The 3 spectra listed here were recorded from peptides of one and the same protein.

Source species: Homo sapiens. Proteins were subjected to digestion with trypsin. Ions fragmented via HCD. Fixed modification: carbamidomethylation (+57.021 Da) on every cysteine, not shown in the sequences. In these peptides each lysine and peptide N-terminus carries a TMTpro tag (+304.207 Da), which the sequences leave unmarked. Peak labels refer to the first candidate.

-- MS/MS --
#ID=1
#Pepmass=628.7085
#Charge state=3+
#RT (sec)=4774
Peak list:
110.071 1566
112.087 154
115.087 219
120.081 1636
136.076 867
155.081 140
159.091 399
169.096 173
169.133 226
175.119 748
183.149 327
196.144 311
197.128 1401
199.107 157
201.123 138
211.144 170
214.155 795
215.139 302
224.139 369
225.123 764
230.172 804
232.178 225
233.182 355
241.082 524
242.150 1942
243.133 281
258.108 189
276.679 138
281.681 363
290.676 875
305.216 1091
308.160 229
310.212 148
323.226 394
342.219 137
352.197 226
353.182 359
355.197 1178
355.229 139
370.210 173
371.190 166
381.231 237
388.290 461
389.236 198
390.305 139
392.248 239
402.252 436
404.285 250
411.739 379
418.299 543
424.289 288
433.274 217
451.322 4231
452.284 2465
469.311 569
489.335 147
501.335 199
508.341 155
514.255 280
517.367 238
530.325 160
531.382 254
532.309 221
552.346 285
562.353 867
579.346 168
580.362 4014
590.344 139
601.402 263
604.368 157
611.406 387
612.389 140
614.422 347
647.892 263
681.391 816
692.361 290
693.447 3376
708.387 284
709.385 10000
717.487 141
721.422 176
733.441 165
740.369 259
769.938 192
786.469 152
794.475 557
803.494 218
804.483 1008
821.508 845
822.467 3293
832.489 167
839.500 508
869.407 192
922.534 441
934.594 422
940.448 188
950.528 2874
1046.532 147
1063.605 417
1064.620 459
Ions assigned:
451.32  y1 +K
580.36  y2 +E
693.45  y3 +L
821.51  y4 +Q
934.59  y5 +L
452.28  b1 +F
709.39  b3 +QE
822.47  b4 +L
950.53  b5 +Q
1063.61  b6 +L
562.35  y2-18
281.68  y2-18^2+
803.49  y4-18
804.48  y4-17
402.25  y4-18^2+
692.36  b3-17
424.29  a1
552.35  a2
681.39  a3
794.48  a4
922.53  a5
214.16  int(LQ-28)
215.14  int(EL-28)
225.12  int(EL-18)
242.15  int(LQ)
243.13  int(EL)
258.11  int(QE)
353.18  int(QEL-18)
370.21  int(QLQ)
371.19  int(QEL)
120.08  immonium F
305.22  tag ion
Best hit: FQELQLQLEK (confidence 99%)

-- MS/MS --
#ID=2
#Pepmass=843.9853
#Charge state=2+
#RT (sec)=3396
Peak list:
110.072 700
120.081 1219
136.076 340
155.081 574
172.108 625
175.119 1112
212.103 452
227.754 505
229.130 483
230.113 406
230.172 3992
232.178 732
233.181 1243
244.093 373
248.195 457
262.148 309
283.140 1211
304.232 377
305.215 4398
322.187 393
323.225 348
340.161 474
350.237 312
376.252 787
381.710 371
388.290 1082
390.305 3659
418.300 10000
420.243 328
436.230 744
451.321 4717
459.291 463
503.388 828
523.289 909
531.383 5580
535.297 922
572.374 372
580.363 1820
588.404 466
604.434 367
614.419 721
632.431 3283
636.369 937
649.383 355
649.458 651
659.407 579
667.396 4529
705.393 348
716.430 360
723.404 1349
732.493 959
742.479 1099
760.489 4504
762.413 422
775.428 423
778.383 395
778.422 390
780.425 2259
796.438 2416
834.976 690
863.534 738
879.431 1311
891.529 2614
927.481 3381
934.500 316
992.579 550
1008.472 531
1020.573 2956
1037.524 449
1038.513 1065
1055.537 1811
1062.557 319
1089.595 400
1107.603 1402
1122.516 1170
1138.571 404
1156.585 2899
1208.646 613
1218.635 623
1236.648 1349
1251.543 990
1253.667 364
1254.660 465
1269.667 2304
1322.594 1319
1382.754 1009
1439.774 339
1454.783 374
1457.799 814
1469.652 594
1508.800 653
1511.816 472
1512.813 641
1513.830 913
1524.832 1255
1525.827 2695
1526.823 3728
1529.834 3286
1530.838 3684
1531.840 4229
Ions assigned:
451.32  y1 +K
580.36  y2 +E
667.40  y3 +S
796.44  y4 +E
927.48  y5 +M
1055.54  y6 +Q
1156.59  y7 +T
1269.67  y8 +L
418.30  b1 +L
531.38  b2 +L
632.43  b3 +T
760.49  b4 +Q
891.53  b5 +M
1020.57  b6 +E
1107.60  b7 +S
1236.65  b8 +E
649.38  y3-18
778.42  y4-18
1037.52  y6-18
1038.51  y6-17
1138.57  y7-18
614.42  b3-18
742.48  b4-18
1089.60  b7-18
1218.64  b8-18
390.31  a1
503.39  a2
604.43  a3
732.49  a4
863.53  a5
992.58  a6
1208.65  a8
834.98  parent-18^2+
212.10  int(TQ-18)
230.11  int(TQ)
305.22  tag ion
Best hit: LLTQMESEK (confidence 99%)

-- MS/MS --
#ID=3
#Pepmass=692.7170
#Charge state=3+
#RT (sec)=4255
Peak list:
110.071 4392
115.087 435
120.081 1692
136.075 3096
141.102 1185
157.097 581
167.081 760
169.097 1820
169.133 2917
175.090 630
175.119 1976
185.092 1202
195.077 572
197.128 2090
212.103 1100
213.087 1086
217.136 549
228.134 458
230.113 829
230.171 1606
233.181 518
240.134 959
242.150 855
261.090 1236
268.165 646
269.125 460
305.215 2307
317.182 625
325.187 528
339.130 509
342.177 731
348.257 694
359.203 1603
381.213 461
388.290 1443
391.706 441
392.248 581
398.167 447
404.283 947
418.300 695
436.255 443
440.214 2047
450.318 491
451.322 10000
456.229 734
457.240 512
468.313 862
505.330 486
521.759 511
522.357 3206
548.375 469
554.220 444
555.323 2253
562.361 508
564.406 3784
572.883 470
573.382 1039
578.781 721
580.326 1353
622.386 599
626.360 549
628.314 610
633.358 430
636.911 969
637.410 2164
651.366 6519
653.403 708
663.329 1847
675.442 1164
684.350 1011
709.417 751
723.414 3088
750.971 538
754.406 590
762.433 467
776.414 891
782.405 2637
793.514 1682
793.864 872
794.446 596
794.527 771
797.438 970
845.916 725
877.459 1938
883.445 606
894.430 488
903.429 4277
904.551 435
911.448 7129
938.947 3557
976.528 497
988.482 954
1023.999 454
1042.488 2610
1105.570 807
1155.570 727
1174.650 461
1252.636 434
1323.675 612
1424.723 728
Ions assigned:
451.32  y1 +K
564.41  y2 +L
793.51  y4 +TQ
392.25  b1 +S
580.33  b3 +ST
651.37  b4 +A
782.41  b5 +M
911.45  b6 +E
1042.49  b7 +M
1155.57  b8 +L
675.44  y3-17
904.55  y5-17
633.36  b4-18
754.41  a5
305.22  tag ion
Best hit: SSTAMEMLQTQLK (confidence 99%)

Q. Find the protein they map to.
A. Centromere protein F (CENPF, P49454).